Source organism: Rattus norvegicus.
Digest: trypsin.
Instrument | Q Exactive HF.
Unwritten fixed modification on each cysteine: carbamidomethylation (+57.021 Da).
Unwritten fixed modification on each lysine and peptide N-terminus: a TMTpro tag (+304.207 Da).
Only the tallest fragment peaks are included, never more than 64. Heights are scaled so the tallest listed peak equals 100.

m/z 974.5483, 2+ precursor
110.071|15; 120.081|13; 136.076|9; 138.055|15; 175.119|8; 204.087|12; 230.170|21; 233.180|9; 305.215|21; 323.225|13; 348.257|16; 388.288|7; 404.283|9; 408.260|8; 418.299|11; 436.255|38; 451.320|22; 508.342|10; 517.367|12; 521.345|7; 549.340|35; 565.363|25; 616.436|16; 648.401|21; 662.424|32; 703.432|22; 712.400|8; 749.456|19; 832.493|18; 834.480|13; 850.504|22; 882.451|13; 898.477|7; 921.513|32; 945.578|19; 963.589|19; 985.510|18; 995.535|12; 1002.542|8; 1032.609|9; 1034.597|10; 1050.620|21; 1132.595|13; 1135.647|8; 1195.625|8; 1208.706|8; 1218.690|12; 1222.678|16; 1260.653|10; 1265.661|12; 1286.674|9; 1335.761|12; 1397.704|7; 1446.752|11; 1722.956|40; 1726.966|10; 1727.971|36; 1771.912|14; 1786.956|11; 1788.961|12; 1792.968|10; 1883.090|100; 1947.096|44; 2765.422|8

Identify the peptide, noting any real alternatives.
MILSTISWM(+15.99)GGK
Posterior probability: 0.99
Not ruled out: n/a

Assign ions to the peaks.
305.215 is cleaved tag, 408.260 is a1+, 436.255 is b1+, 451.320 is y1+, 508.342 is y2+, 521.345 is a2+, 549.340 is b2+, 565.363 is y3+, 648.401 is y4-CH4SO+, 662.424 is b3+, 712.400 is y4+, 749.456 is b4+, 832.493 is b5-H2O+, 834.480 is y5-CH4SO+, 850.504 is b5+, 898.477 is y5+, 921.513 is y6-CH4SO+, 945.578 is b6-H2O+, 963.589 is b6+, 985.510 is y6+, 1032.609 is b7-H2O+, 1034.597 is y7-CH4SO+, 1050.620 is b7+, 1135.647 is y8-CH4SO+, 1218.690 is b8-H2O+, 1222.678 is y9-CH4SO+, 1286.674 is y9+, 1335.761 is y10-CH4SO+

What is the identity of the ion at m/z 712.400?
Peak m/z 712.400 -> y4+: the last 4 residues (MGGK), charge 1+.

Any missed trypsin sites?
None present.

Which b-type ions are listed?
b1, b2, b3, b4, b5, b6 and b7.

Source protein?
Cell cycle control protein 50A (Tmem30a, Q6AY41), residues 277 to 288.